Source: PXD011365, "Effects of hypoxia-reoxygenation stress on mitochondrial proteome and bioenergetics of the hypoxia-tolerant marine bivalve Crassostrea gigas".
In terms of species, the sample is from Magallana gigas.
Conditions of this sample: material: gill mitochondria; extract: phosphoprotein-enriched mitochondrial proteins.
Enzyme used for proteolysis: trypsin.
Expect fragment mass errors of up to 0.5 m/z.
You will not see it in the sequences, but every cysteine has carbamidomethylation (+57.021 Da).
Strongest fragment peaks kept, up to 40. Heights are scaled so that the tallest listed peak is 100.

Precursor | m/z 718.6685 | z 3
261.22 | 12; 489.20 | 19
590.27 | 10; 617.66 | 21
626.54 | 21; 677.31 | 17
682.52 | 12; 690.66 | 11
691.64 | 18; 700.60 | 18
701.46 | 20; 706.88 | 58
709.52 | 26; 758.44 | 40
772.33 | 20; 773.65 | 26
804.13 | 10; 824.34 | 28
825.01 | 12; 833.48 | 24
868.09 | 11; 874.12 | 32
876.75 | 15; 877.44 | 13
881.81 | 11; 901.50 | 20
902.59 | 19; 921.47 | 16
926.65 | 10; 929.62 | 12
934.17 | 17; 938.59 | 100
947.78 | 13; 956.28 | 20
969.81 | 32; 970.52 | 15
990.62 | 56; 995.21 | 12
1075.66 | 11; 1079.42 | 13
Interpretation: LFEVTEDQLGTDEEEMIR
Est. probability: 90%
Modifications: none; Calculated mass: 2152.9834 Da; Precursor mass error: +0.1 ppm; Share of listed intensity explained: 43%; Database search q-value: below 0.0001; Observed mass: 2152.984 Da
Assignments:
ion	m/z
b2+	261.22
b4+	489.20
b5+	590.27
b11++	617.66
y5+	677.31
b14++	804.13
y14++	833.48
y15-H2O++	874.12
y7+	921.47
b16++	934.17
y16-H2O++	938.59
y16++	947.78
b17++	990.62
b9+	1075.66
y9+	1079.42